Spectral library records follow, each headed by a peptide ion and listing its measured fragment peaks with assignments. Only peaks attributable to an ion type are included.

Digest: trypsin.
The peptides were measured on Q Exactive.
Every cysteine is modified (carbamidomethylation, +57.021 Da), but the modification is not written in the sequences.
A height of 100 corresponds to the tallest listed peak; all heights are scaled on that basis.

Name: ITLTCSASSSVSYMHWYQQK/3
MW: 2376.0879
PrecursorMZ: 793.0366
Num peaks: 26
187.144 100 a2
197.129 16 b2-18
215.139 77 b2
257.161 24 y2-18
262.086 16 internal-TC
275.171 27 y2
292.129 14 internal-YQ
298.176 17 internal-TLT-18
316.187 24 internal-TLT
324.145 12 internal-HW
385.220 28 y3-18
403.230 23 y3
455.187 13 internal-MHW
566.293 71 y4
752.372 71 y5
886.397 12 y15-17^2+
889.431 71 y6
1020.474 37 y7
1183.532 36 y8
1270.566 97 y9
1369.639 24 y10
1456.667 28 y11
1543.700 24 y12
1630.730 46 y13
1701.773 13 y14
1788.797 44 y15
Est. probability: 95%